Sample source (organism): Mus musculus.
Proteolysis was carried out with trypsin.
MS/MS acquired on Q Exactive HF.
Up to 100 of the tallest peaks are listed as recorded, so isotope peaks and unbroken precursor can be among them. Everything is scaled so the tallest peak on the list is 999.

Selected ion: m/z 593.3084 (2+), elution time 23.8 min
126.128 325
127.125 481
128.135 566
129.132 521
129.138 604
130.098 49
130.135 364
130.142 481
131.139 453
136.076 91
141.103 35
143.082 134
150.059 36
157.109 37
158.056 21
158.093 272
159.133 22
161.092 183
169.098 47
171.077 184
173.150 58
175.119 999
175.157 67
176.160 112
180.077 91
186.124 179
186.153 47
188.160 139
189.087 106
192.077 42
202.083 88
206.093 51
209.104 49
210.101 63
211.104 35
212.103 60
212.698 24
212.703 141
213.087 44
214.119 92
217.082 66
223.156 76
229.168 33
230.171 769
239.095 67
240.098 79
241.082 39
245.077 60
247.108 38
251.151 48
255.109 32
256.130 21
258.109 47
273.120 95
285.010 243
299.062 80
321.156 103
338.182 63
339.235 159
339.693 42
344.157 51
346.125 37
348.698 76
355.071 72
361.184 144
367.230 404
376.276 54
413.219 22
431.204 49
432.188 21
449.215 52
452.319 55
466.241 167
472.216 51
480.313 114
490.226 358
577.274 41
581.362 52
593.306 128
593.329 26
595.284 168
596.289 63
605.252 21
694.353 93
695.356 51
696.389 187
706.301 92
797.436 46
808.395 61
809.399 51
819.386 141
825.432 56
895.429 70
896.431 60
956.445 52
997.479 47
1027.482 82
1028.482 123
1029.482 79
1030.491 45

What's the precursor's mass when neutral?
1184.602 Da, calculated as (m/z − 1.00728) × 2.

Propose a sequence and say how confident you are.
(tmt)-HITDEADR
Match probability: 0.99

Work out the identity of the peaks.
reporter 126.128; reporter 127.125; reporter 128.135; reporter 129.132; reporter 129.138; reporter 130.135; reporter 130.142; reporter 131.139; y1-H2O 157.109; y1-NH3 158.093; y1 175.119; cleaved tag 230.171; y2-NH3 273.120; a1 339.235; b4-H2O²⁺ 339.693; y3-NH3 344.157; internal TDE 346.125; b4²⁺ 348.698; y3 361.184; b1 367.230; b5²⁺ 413.219; a2 452.319; y4-H2O 472.216; b2 480.313; y4 490.226; b3 581.362; precursor²⁺ 593.306; y5 605.252; b4 696.389; y6 706.301; a5 797.436; y7 819.386; b5 825.432

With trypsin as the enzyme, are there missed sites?
There are none.

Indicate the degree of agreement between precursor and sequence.
The deviation from the calculated m/z of 593.3067 is +2.9 ppm.

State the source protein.
Tropomyosin alpha-4 chain (Tpm4, Q6IRU2), residues 117 to 124.